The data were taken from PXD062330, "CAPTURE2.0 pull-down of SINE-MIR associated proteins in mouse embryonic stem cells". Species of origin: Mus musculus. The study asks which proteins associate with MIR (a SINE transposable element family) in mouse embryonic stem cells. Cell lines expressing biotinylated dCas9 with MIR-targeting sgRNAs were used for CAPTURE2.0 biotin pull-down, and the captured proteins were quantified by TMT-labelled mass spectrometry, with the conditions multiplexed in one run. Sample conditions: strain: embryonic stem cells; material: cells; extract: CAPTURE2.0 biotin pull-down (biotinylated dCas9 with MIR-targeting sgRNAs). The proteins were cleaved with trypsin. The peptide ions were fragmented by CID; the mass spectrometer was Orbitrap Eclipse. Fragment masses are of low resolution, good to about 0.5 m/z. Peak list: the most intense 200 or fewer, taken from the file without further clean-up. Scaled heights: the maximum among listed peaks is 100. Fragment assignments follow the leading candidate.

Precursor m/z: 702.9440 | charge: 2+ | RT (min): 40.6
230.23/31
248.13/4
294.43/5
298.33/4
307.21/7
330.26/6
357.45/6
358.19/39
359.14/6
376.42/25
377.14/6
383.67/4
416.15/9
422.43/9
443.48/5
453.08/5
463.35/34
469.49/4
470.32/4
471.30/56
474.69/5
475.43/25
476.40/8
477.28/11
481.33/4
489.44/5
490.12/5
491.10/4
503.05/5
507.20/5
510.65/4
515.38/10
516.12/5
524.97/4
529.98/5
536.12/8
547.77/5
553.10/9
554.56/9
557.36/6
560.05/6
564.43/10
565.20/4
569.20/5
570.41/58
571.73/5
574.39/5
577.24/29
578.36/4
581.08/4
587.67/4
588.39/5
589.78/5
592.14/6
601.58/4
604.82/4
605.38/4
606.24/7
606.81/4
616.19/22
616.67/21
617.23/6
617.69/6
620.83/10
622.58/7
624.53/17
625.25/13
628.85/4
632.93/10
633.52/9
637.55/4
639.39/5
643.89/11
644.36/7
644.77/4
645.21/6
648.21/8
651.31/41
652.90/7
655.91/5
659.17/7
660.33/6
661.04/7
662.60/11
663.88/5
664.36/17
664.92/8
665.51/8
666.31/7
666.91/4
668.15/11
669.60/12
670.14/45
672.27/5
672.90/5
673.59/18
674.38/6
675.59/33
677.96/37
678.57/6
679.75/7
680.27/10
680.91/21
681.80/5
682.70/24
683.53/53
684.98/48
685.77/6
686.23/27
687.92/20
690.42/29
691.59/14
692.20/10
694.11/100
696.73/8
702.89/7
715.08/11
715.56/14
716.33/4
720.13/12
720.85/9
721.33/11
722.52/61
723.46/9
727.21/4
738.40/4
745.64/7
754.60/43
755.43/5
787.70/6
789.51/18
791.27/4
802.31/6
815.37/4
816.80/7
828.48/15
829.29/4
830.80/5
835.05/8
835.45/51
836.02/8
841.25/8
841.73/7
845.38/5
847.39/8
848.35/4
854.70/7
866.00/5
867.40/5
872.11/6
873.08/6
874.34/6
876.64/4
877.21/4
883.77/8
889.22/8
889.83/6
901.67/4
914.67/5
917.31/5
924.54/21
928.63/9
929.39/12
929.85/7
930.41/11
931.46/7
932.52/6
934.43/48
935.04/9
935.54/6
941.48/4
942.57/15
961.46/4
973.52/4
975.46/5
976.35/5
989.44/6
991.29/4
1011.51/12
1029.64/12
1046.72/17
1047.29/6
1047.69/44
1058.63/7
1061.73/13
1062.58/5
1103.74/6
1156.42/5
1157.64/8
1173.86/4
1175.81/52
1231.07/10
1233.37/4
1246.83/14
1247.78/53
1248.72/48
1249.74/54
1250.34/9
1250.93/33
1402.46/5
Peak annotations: y1 = 376.42; y2 = 463.35; y3 = 564.43; y4 = 651.31; y5 = 722.52; y6 = 835.45; y7 = 934.43; y8 = 1047.69; b1 = 358.19; b2 = 471.30; b3 = 570.41; b4 = 683.53; b5 = 754.60; b7 = 942.57; b8 = 1029.64; b7-H2O = 924.54; b8-H2O = 1011.51; a1 = 330.26; prec-H2O++ = 694.11; b1 13C = 359.14; y5 13C = 723.46; b5 13C = 755.43
Proposed peptides:
#1 [+229.1629]-QIVIASTSK[+229.1629] (99%)
Intensity explained: 30%; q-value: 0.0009; From protein: Deoxynucleotidyltransferase terminal-interacting protein 2 (Dnttip2, Q8R2M2); Position in protein: 103-111; Species: Mus musculus